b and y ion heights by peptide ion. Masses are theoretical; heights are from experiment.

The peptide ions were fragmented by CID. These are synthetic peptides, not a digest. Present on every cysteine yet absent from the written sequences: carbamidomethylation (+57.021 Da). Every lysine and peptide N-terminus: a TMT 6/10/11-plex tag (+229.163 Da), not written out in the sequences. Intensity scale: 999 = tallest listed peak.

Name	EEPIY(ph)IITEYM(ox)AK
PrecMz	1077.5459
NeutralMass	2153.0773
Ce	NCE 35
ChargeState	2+
#1 359.21/260 "b1+"
#2 376.28/380 "y1+"
#3 447.31/180 "y2+"
#4 488.26/949 "b2+"
#5 585.31/40 "b3+"
#6 594.35/60 "y3+"
#7 698.39/170 "b4+"
#8 728.85/70 "y9++"
#9 757.41/430 "y4+"
#10 785.40/40 "y10++"
#11 833.92/60 "y11++"
#12 886.45/240 "y5+"
#13 898.44/50 "y12++"
#14 941.42/360 "b5+"
#15 987.50/719 "y6+"
#16 1054.51/999 "b6+"
#17 1100.59/230 "y7+"
#18 1167.59/450 "b7+"
#19 1213.67/130 "y8+"
#20 1268.64/50 "b8+"
#21 1397.68/300 "b9+"
#22 1456.70/100 "y9+"
#23 1560.74/240 "b10+"
#24 1569.78/20 "y10+"
#25 1666.84/579 "y11+"
#26 1707.78/30 "b11+"
#27 1778.82/170 "b12+"
#28 1795.88/80 "y12+"

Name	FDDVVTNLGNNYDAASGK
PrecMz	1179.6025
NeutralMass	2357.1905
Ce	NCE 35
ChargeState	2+
#1 376.28/80 "y1+"
#2 377.24/40 "b1+"
#3 433.30/110 "y2+"
#4 492.27/350 "b2+"
#5 520.33/170 "y3+"
#6 591.37/130 "y4+"
#7 607.29/999 "b3+"
#8 662.40/729 "y5+"
#9 706.36/370 "b4+"
#10 777.43/250 "y6+"
#11 805.43/420 "b5+"
#12 906.48/140 "b6+"
#13 940.49/120 "y7+"
#14 991.49/10 "y17++"
#15 1020.52/300 "b7+"
#16 1054.54/140 "y8+"
#17 1133.60/380 "b8+"
#18 1168.58/60 "y9+"
#19 1190.63/50 "b9+"
#20 1225.60/509 "y10+"
#21 1304.67/90 "b10+"
#22 1338.69/210 "y11+"
#23 1418.71/90 "b11+"
#24 1452.73/200 "y12+"
#25 1553.78/509 "y13+"
#26 1581.77/130 "b12+"
#27 1652.84/250 "y14+"
#28 1696.80/569 "b13+"
#29 1751.91/380 "y15+"
#30 1767.84/80 "b14+"
#31 1838.88/110 "b15+"
#32 1866.94/180 "y16+"
#33 1925.91/50 "b16+"
#34 1981.97/50 "y17+"
#35 1982.93/50 "b17+"

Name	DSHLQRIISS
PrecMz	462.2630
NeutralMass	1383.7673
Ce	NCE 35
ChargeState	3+
#1 193.08/110 "y2+"
#2 285.15/310 "b3++"
#3 306.17/10 "y3+"
#4 341.69/120 "b4++"
#5 345.20/719 "b1+"
#6 352.21/10 "y6++"
#7 405.72/70 "b5++"
#8 408.75/120 "y7++"
#9 432.23/90 "b2+"
#10 477.28/30 "y8++"
#11 483.77/110 "b6++"
#12 520.80/769 "y9++"
#13 540.31/400 "b7++"
#14 569.29/470 "b3+"
#15 575.35/110 "y5+"
#16 596.85/999 "b8++"
#17 640.37/480 "b9++"
#18 682.37/30 "b4+"
#19 703.41/390 "y6+"
#20 816.49/190 "y7+"

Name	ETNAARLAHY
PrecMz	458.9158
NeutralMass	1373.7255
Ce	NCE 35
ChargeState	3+
#1 182.08/70 "y1+"
#2 319.14/30 "y2+"
#3 359.21/10 "b1+"
#4 436.74/50 "b6++"
#5 493.29/40 "b7++"
#6 503.26/10 "y4+"
#7 508.77/10 "y9++"
#8 528.80/899 "b8++"
#9 574.30/30 "b3+"
#10 597.33/999 "b9++"
#11 645.34/10 "b4+"

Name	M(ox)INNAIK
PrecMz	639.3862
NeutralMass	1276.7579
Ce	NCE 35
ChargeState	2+
#1 376.28/130 "y1+"
#2 377.21/539 "b1+"
#3 394.75/20 "y5++"
#4 451.29/10 "y6++"
#5 489.36/30 "y2+"
#6 490.29/599 "b2+"
#7 560.40/20 "y3+"
#8 788.48/999 "y5+"
#9 789.41/410 "b5+"
#10 901.57/240 "y6+"
#11 902.50/150 "b6+"

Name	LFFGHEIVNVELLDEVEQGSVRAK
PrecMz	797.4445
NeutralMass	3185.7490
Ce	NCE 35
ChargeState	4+
#1 302.21/10 "y3++"
#2 343.25/30 "b1+"
#3 351.74/10 "y4++"
#4 376.28/20 "y1+"
#5 395.26/40 "y5++"
#6 416.24/210 "b5++"
#7 423.77/80 "y6++"
#8 447.31/20 "y2+"
#9 480.76/839 "b6++"
#10 487.80/120 "y7++"
#11 490.32/20 "b2+"
#12 537.30/480 "b7++"
#13 552.32/150 "y8++"
#14 586.84/509 "b8++"
#15 601.86/170 "y9++"
#16 603.41/10 "y3+"
#17 637.39/40 "b3+"
#18 643.86/470 "b9++"
#19 666.38/330 "y10++"
#20 693.39/919 "b10++"
#21 694.41/220 "b4+"
#22 702.48/20 "y4+"
#23 723.89/639 "y11++"
#24 757.91/529 "b11++"
#25 780.43/869 "y12++"
#26 786.10/30 "y19+++"
#27 789.51/70 "y5+"
#28 814.46/509 "b12++"
#29 831.47/70 "b5+"
#30 836.98/370 "y13++"
#31 846.54/20 "y6+"
#32 850.80/10 "y21+++"
#33 871.00/240 "b13++"
#34 899.82/20 "y22+++"
#35 901.50/639 "y14++"
#36 914.16/20 "b22+++"
#37 928.51/160 "b14++"
#38 937.83/30 "b23+++"
#39 951.03/220 "y15++"
#40 960.51/50 "b6+"
#41 974.59/20 "y7+"
#42 993.03/110 "b15++"
#43 1008.05/999 "y16++"
#44 1042.57/70 "b16++"
#45 1057.59/280 "y17++"
#46 1073.60/30 "b7+"
#47 1107.09/90 "b17++"
#48 1114.13/270 "y18++"
#49 1171.12/40 "b18++"
#50 1172.67/50 "b8+"
#51 1178.65/90 "y19++"
#52 1243.14/20 "b20++"

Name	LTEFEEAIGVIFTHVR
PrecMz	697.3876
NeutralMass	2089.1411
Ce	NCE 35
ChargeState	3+
#1 274.19/50 "y2+"
#2 330.18/40 "y5++"
#3 343.25/30 "b1+"
#4 386.73/70 "y6++"
#5 411.25/160 "y3+"
#6 436.26/80 "y7++"
#7 444.30/20 "b2+"
#8 464.77/250 "y8++"
#9 512.29/350 "y4+"
#10 521.31/180 "y9++"
#11 556.83/70 "y10++"
#12 573.34/240 "b3+"
#13 621.35/50 "y11++"
#14 659.36/889 "y5+"
#15 685.88/210 "y12++"
#16 720.41/210 "b4+"
#17 759.41/30 "y13++"
#18 772.45/769 "y6+"
#19 823.93/10 "y14++"
#20 849.46/220 "b5+"
#21 871.51/250 "y7+"
#22 908.99/90 "b14++"
#23 928.54/999 "y8+"
#24 958.52/160 "b15++"
#25 978.50/220 "b6+"
#26 1041.62/150 "y9+"
#27 1049.54/639 "b7+"
#28 1112.66/30 "y10+"
#29 1162.62/130 "b8+"
#30 1219.64/180 "b9+"
#31 1318.71/70 "b10+"

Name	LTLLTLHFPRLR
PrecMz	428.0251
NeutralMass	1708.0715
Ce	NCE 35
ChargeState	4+
#1 175.12/20 "y1+"
#2 230.15/50 "y5+++"
#3 271.18/20 "y4++"
#4 275.83/40 "y6+++"
#5 313.53/60 "y7+++"
#6 343.25/250 "b1+"
#7 344.72/60 "y5++"
#8 347.21/260 "y8+++"
#9 384.90/360 "y9+++"
#10 413.25/340 "y6++"
#11 422.60/20 "y10+++"
#12 444.30/200 "y3+"
#13 469.79/250 "y7++"
#14 474.63/10 "b10+++"
#15 511.33/50 "b7++"
#16 520.31/999 "y8++"
#17 541.36/20 "y4+"
#18 557.39/549 "b3+"
#19 576.85/200 "y9++"
#20 633.39/10 "y10++"
#21 670.47/110 "b4+"
#22 771.52/30 "b5+"

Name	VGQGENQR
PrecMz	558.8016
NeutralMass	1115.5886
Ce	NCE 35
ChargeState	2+
#1 175.12/150 "y1+"
#2 302.15/40 "y5++"
#3 303.18/70 "y2+"
#4 329.24/380 "b1+"
#5 366.18/70 "y6++"
#6 386.26/170 "b2+"
#7 394.69/10 "y7++"
#8 417.22/629 "y3+"
#9 514.32/529 "b3+"
#10 546.26/90 "y4+"
#11 571.34/180 "b4+"
#12 603.28/220 "y5+"
#13 700.38/999 "b5+"
#14 731.34/80 "y6+"
#15 788.36/979 "y7+"
#16 814.43/360 "b6+"
#17 942.48/400 "b7+"

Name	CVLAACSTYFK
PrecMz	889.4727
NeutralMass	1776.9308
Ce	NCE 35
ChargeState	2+
#1 376.28/400 "y1+"
#2 390.20/639 "b1+"
#3 489.27/709 "b2+"
#4 523.34/470 "y2+"
#5 588.80/30 "y8++"
#6 602.35/939 "b3+"
#7 645.34/70 "y9++"
#8 673.39/999 "b4+"
#9 686.41/320 "y3+"
#10 744.43/669 "b5+"
#11 787.46/240 "y4+"
#12 874.49/410 "y5+"
#13 904.46/190 "b6+"
#14 991.49/120 "b7+"
#15 1034.52/789 "y6+"
#16 1092.54/160 "b8+"
#17 1105.55/919 "y7+"
#18 1176.59/899 "y8+"
#19 1255.60/170 "b9+"
#20 1289.68/729 "y9+"
#21 1388.74/350 "y10+"
#22 1402.67/260 "b10+"

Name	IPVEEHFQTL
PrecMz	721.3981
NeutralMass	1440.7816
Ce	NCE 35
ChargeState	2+
#1 343.25/170 "b1+"
#2 361.21/30 "y3+"
#3 467.76/330 "b6++"
#4 501.75/10 "y8++"
#5 508.28/30 "y4+"
#6 539.38/40 "b3+"
#7 541.30/280 "b7++"
#8 550.27/60 "y9++"
#9 605.33/999 "b8++"
#10 645.34/80 "y5+"
#11 655.85/759 "b9++"
#12 668.42/170 "b4+"
#13 774.38/40 "y6+"
#14 797.46/150 "b5+"
#15 903.42/10 "y7+"
#16 934.52/210 "b6+"
#17 1081.59/170 "b7+"
#18 1099.54/160 "y9+"

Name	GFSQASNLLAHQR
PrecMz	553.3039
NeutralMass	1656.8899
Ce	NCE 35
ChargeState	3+
#1 175.12/50 "y1+"
#2 220.62/60 "y3++"
#3 256.14/60 "y4++"
#4 287.19/10 "b1+"
#5 303.18/180 "y2+"
#6 312.68/100 "y5++"
#7 369.22/70 "y6++"
#8 426.25/90 "y7++"
#9 434.26/100 "b2+"
#10 440.24/470 "y3+"
#11 469.76/140 "y8++"
#12 505.28/130 "y9++"
#13 511.27/999 "y4+"
#14 521.29/270 "b3+"
#15 569.31/30 "y10++"
#16 612.83/40 "y11++"
#17 624.36/919 "y5+"
#18 649.35/370 "b4+"
#19 678.37/290 "b11++"
#20 686.36/50 "y12++"
#21 720.39/300 "b5+"
#22 737.44/200 "y6+"
#23 742.40/160 "b12++"
#24 807.42/100 "b6+"
#25 851.48/190 "y7+"
#26 921.46/320 "b7+"
#27 938.52/90 "y8+"
#28 1009.55/30 "y9+"
#29 1034.55/130 "b8+"
#30 1147.63/20 "b9+"
#31 1218.67/50 "b10+"